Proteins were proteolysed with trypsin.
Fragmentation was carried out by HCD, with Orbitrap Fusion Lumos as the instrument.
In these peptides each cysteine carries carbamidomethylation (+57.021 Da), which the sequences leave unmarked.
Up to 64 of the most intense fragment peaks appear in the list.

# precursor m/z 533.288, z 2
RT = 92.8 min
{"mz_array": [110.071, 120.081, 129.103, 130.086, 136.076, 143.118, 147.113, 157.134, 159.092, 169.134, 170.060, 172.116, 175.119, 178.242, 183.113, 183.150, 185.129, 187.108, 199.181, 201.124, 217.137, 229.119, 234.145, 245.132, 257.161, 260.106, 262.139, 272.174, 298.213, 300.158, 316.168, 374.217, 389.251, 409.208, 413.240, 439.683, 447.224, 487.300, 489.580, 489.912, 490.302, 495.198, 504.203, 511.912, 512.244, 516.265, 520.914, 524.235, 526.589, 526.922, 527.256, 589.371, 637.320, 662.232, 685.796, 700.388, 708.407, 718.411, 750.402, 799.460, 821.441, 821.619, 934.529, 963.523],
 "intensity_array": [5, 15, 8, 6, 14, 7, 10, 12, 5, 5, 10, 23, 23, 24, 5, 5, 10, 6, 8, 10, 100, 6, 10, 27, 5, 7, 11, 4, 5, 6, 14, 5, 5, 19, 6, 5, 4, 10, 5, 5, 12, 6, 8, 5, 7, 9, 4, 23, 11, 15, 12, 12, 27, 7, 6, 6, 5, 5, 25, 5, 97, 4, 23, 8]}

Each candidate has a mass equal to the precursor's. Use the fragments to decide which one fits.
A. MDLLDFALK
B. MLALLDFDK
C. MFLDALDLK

It's B: MLALLDFDK. For the b and y ions, the match counts are 2 for A, 10 for B and 2 for C.

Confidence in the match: 99%
Fragment matches:
147.11  y1
262.14  y2
409.21  y3
524.24  y4
637.32  y5
750.40  y6
821.44  y7
934.53  y8
245.13  b2
316.17  b3
129.10  y1-H2O
130.09  y1-NH3
217.14  a2
157.13  LA-CO internal
185.13  LA internal
201.12  LD-CO internal
229.12  LD internal
298.21  LAL internal
413.24  ALLD internal
120.08  immonium F